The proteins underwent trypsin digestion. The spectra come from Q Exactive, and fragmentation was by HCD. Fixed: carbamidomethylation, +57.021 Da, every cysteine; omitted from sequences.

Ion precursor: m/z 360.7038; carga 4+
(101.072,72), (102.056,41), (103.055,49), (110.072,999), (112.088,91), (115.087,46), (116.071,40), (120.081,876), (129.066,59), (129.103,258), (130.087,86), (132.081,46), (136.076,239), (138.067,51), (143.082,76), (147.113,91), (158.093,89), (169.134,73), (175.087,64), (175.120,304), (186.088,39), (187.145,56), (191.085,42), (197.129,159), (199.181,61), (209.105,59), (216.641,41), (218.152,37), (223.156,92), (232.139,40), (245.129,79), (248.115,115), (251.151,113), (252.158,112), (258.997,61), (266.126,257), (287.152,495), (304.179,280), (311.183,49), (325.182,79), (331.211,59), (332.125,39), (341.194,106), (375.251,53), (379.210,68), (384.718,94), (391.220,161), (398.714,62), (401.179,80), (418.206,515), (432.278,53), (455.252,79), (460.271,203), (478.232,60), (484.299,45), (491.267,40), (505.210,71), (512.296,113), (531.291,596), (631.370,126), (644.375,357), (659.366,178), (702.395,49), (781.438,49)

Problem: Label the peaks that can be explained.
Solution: 175.120 [y1 +R] | 418.206 [y4 +GGE] | 531.291 [y5 +L] | 644.375 [y6 +L] | 781.438 [y7 +H] | 391.220 [y7²⁺] | 304.179 [b2 +FR] | 460.271 [b4 +VG] | 659.366 [b7 +AGA] | 398.714 [b8²⁺ +H] | 455.252 [b9²⁺ +L] | 158.093 [y1-NH3] | 401.179 [y4-NH3] | 287.152 [b2-NH3] | 375.251 [a3] | 631.370 [a7] | 101.072 [GA-CO internal] | 129.066 [GA internal] | 186.088 [GAG internal] | 209.105 [AH internal] | 223.156 [HL-CO internal] | 251.151 [HL internal] | 266.126 [GAH internal] | 379.210 [GAHL internal] | 102.056 [immonium E] | 110.072 [immonium H] | 112.088 [immonium R-NH3] | 120.081 [immonium F]

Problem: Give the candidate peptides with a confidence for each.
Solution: FRVGAGAHLLGGER (99%)